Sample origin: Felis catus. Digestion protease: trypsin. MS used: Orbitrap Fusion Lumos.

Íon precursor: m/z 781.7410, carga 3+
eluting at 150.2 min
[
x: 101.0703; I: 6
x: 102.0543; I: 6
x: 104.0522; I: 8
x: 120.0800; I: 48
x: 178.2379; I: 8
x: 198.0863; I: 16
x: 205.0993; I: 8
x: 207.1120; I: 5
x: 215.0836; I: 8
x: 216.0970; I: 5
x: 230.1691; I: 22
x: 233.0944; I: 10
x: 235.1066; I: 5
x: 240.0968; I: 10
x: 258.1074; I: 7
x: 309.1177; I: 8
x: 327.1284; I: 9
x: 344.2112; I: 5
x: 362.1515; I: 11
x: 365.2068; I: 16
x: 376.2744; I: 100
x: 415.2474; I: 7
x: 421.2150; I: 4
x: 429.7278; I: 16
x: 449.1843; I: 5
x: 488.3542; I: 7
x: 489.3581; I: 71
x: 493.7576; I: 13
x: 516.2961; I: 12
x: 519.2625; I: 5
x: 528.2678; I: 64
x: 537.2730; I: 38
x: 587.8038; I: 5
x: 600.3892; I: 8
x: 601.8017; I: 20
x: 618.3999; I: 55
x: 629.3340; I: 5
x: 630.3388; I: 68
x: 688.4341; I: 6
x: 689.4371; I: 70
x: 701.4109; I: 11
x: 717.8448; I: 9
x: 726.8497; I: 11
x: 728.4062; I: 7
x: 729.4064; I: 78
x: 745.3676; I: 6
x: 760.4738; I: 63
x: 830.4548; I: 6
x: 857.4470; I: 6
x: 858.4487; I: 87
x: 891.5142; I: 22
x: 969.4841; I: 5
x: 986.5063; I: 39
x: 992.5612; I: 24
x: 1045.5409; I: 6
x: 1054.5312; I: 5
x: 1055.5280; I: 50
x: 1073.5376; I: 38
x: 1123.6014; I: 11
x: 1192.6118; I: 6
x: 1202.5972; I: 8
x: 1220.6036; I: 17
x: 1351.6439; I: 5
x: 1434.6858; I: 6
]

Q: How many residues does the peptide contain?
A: A total of 17 residues.

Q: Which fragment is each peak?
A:
- Q immonium, 101.0703
- E immonium, 102.0543
- M immonium, 104.0522
- F immonium, 120.0800
- TN-H2O internal, 198.0863
- MT-CO internal, 205.0993
- SF-CO internal, 207.1120
- MT-H2O internal, 215.0836
- TN internal, 216.0970
- cleaved tag, 230.1691
- MT internal, 233.0944
- SF internal, 235.1066
- EQ-H2O internal, 240.0968
- EQ internal, 258.1074
- b1, 344.2112
- y1, 376.2744
- b2, 415.2474
- y2, 489.3581
- b3, 516.2961
- y3-H2O, 600.3892
- y3, 618.3999
- b4, 630.3388
- y4, 689.4371
- a5, 701.4109
- b5, 729.4064
- y5, 760.4738
- a6, 830.4548
- b6, 858.4487
- y6, 891.5142
- b7-NH3, 969.4841
- b7, 986.5063
- y7, 992.5612
- a8, 1045.5409
- b8-H2O, 1055.5280
- b8, 1073.5376
- y8, 1123.6014
- a9, 1192.6118
- b9-H2O, 1202.5972
- b9, 1220.6036
- b10, 1351.6439
- b11-H2O, 1434.6858

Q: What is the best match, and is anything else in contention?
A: (tmt)-NATNVEQSFMTMAAEIK(tmt) [99%]